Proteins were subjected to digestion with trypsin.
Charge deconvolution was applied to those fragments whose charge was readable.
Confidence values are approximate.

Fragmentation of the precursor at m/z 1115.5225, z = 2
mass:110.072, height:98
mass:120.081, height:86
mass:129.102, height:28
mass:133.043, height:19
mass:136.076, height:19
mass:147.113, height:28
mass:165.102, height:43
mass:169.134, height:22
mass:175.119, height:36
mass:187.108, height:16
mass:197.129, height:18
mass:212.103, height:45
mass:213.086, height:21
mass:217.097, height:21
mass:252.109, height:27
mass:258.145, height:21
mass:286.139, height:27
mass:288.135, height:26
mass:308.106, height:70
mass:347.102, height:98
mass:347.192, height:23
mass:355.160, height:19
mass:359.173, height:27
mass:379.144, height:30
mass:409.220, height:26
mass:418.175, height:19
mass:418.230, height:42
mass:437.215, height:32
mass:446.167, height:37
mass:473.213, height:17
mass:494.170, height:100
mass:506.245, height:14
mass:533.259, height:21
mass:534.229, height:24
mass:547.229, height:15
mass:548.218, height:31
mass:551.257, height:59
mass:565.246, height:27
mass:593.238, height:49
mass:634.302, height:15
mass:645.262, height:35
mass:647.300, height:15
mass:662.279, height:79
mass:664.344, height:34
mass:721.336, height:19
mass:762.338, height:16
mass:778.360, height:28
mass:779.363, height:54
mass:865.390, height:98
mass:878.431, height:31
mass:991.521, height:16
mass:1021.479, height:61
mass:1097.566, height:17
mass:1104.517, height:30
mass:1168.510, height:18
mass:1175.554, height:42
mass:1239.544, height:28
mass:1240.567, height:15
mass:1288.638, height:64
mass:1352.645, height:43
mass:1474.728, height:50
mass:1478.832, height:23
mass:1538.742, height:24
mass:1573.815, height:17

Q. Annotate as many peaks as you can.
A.
ion	m/z
y1	147.113
y3	347.192
y4	418.230
y5	533.259
y6	634.302
y7	721.336
y8	778.360
y9	865.390
y11	1021.479
y12	1168.510
y13	1239.544
y14	1352.645
y16	1538.742
b2	308.106
b3	379.144
b4	494.170
b5	593.238
y1-H2O	129.102
y2-H2O	258.145
y12-CH4SO	1104.517
y13-CH4SO	1175.554
y14-CH4SO	1288.638
y17-CH4SO	1573.815
a5	565.246
internal ADV	286.139
internal C[Carbamidomethyl]AD	347.102
internal C[Carbamidomethyl]ADV	446.167
imm(F)	120.081
imm(C(cam))	133.043

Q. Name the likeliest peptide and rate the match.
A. FC[Carbamidomethyl]ADVVSVLAM[Oxidation]GVSGSTDAAEK (almost certain)